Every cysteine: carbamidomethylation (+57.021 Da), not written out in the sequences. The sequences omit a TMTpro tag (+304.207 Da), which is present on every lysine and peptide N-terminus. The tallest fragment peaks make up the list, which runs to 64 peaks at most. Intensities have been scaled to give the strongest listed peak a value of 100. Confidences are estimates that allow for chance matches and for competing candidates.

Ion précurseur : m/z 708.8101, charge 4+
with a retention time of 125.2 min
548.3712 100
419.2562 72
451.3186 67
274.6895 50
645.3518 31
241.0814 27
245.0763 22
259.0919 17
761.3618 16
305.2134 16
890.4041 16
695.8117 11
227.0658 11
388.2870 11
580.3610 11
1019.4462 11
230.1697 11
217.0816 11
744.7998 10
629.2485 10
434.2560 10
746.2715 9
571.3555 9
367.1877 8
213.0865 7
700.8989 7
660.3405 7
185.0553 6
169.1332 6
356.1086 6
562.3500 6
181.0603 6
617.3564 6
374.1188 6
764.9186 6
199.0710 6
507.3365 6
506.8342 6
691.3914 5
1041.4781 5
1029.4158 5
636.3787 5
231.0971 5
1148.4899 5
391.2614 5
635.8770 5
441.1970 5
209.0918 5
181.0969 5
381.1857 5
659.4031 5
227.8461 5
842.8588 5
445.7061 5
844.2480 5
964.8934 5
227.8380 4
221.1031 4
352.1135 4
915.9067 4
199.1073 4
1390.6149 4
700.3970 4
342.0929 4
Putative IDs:
- NPEPDS[Phospho]DEHT[Phospho]PVEDEEPK - firm, 99%
Modifications: phosphorylation on S6 and phosphorylation on T10
Elemental formula: C101[13C]14H178N24[15N]4O50P2
Theoretical neutral mass: 2831.2073 Da
Error: +1.4 ppm
Intensity explained: 64%
Bond coverage: 4 of 17
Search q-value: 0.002
Source protein: NF-kappa-B-activating protein (NKAP, Q8N5F7)
Location: 152-169
Taxon: Homo sapiens
Fragment matches: 548.3712 -> y2+, 419.2562 -> b1+, 451.3186 -> y1+, 274.6895 -> y2++, 645.3518 -> b3+, 241.0814 -> internal-EE-H2O, 245.0763 -> internal-DE, 259.0919 -> internal-EE, 305.2134 -> whole tag, 227.0658 -> internal-DE-H2O, 217.0816 -> internal-DE-CO, 744.7998 -> b10-H3PO4++, 213.0865 -> internal-PD, 356.1086 -> internal-EDE-H2O, 617.3564 -> a3+, 374.1188 -> internal-EDE, 1041.4781 -> b7-H3PO4+, 1029.4158 -> b15-H3PO4++, 231.0971 -> internal-EE-CO, 391.2614 -> a1+, 441.1970 -> internal-PVED, 659.4031 -> y3-H2O+, 842.8588 -> b12-H3PO4++, 964.8934 -> b14-H3PO4++

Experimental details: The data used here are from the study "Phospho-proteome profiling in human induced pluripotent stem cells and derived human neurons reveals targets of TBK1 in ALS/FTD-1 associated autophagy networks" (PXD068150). Source organism: Homo sapiens. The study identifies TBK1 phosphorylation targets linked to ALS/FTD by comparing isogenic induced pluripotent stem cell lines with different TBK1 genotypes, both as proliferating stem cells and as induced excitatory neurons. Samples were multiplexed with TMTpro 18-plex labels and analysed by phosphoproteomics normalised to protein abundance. Sample conditions: method: TMTpro 18-plex, Orbitrap HCD MS2. Proteolytic enzyme: trypsin. Fragmentation by HCD.